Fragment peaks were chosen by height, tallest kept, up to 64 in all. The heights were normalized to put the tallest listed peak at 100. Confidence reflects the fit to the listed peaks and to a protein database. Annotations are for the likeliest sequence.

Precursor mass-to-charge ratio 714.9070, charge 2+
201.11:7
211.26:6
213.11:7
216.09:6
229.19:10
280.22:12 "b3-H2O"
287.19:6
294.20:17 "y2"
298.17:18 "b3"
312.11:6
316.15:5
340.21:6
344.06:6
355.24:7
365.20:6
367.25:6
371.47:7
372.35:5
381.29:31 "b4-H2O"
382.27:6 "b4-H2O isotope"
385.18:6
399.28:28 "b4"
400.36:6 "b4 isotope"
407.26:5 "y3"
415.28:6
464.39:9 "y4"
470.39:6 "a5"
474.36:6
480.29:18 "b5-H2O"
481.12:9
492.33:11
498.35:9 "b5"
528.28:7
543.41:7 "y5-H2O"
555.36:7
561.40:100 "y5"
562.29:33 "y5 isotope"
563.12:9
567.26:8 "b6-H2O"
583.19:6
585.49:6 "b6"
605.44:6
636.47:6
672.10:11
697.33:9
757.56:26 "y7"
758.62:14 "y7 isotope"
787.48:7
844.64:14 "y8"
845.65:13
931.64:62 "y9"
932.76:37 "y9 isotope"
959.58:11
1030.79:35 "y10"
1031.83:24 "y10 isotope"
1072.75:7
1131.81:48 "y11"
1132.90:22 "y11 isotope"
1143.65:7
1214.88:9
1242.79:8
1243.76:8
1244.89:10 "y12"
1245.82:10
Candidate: SPLTVSSPVPGLFK
Conf.: 0.99
Chemical formula: C67H109N15O19; Calculated monoisotopic mass: 1427.8024 Da; Error: -2.1 ppm

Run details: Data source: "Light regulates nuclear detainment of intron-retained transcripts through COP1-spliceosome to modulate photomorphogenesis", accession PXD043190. Organism of origin: Arabidopsis thaliana. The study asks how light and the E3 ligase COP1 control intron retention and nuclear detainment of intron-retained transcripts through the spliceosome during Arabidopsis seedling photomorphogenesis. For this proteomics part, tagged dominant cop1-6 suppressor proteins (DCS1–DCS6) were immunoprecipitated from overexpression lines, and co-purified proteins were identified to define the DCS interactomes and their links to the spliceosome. Recorded for this sample: genotype: DCS4 overexpression (Flag tag); treatment: immunoprecipitation bait DCS4 (Flag tag). Proteolysis was carried out with trypsin. Measured on Orbitrap Fusion (HCD). Low-resolution MS/MS; allow 0.5 m/z on fragment masses.